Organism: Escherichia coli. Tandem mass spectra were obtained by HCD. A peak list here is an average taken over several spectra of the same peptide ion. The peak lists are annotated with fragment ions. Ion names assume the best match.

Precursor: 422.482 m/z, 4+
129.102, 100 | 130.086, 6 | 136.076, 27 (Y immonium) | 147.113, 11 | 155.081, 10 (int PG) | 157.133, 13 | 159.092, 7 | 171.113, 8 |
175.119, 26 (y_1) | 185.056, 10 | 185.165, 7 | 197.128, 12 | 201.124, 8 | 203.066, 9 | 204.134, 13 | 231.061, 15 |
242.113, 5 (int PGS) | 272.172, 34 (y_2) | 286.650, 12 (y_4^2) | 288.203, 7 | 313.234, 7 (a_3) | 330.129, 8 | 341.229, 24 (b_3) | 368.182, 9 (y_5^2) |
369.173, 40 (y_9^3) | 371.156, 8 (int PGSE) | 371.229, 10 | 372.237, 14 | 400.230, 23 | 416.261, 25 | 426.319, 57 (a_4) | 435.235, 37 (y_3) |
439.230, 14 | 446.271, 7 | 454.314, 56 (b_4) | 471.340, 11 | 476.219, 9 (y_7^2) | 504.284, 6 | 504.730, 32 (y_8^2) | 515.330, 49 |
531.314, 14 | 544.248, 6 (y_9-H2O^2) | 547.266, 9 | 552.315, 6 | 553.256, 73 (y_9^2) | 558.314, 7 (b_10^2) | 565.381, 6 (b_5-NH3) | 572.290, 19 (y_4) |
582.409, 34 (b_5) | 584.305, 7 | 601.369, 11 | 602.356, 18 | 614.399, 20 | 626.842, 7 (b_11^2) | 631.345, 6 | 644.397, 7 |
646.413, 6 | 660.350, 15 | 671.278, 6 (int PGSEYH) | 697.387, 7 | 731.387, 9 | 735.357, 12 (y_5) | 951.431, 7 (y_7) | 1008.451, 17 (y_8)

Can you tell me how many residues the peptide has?
It contains 14 residues.

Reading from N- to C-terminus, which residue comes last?
R, that is, arginine.

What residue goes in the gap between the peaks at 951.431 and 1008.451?
The two peaks differ by 57.020; this matches glycine (G), residue mass 57.021.

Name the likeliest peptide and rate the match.
RLALKPGSEYHYPR, probability 99%

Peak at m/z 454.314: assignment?
For m/z 454.314, the assignment is b_4: the first 4 residues (RLAL), charge 1+.